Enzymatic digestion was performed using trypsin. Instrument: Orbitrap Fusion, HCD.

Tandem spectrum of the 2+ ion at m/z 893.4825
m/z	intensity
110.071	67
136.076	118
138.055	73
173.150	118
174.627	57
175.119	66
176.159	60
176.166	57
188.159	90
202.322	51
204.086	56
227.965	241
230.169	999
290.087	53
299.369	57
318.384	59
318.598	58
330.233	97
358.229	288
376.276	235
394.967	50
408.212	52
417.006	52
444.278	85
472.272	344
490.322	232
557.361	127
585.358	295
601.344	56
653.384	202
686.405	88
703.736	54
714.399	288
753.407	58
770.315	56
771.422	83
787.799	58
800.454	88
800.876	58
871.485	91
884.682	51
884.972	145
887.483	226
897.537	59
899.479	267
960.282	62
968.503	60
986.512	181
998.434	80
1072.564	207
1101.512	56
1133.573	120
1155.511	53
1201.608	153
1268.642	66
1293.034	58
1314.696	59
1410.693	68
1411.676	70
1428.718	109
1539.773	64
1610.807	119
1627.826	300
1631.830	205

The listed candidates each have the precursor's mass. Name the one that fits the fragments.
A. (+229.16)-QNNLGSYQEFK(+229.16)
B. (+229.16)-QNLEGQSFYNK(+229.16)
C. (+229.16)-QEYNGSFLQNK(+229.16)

Choice B ((+229.16)-QNLEGQSFYNK(+229.16)). b and y ions matched in the spectrum: 6 for A, 17 for B and 5 for C.

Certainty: 0.99
Ion assignments: 376.276 [y1]; 490.322 [y2]; 653.384 [y3]; 800.454 [y4]; 887.483 [y5]; 1072.564 [y7]; 1201.608 [y8]; 1314.696 [y9]; 358.229 [b1]; 472.272 [b2]; 585.358 [b3]; 714.399 [b4]; 771.422 [b5]; 899.479 [b6]; 986.512 [b7]; 1133.573 [b8]; 1410.693 [b10]; 753.407 [b5-H2O]; 968.503 [b7-H2O]; 330.233 [a1]; 444.278 [a2]; 557.361 [a3]; 686.405 [a4]; 871.485 [a6]; 884.972 [p-NH3^2+]; 136.076 [immonium Y]; 230.169 [whole tag]